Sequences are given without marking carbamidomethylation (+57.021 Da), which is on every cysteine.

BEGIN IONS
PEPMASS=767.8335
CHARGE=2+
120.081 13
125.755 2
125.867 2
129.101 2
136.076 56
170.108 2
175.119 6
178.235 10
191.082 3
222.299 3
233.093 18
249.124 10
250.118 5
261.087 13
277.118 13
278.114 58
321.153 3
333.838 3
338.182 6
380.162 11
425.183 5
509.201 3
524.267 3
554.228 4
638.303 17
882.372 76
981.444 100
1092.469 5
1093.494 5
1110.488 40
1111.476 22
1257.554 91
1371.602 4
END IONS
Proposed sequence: YNFEVDENWYR 99%
Modifications: none | Elemental formula: C71H91N17O22 | Theoretical neutral mass: 1533.6525 Da | Matched intensity: 86% | Cleavages seen: 9 of 10 | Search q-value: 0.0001 | Protein: Helicase SKI2W (LOC113499093, A0A7E5W3N4) | Location: 881-891 | Species: Trichoplusia ni | Order not fixed by the main ion series: D6-E7
Fragment assignments: 175.119 is y1 | 338.182 is y2 | 524.267 is y3 | 638.303 is y4 | 882.372 is y6 | 981.444 is y7 | 1110.488 is y8 | 1257.554 is y9 | 1371.602 is y10 | 278.114 is b2 | 425.183 is b3 | 554.228 is b4 | 321.153 is y2-17 | 1092.469 is y8-18 | 261.087 is b2-17 | 250.118 is a2 | 249.124 is int. FE-28 | 277.118 is int. FE | 120.081 is imm(F) | 136.076 is imm(Y)

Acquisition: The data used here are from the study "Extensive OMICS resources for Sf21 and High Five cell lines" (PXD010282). Organisms in this study: Spodoptera frugiperda and Trichoplusia ni. The sample: strain: High Five; material: cells; extract: tryptic peptides, high pH reversed-phase prefractionated; method: MaxQuant Andromeda peak list, HCD FTMS. The digesting enzyme was trypsin. Processing: isotope clusters collapsed and converted to charge 1; other peaks left as measured.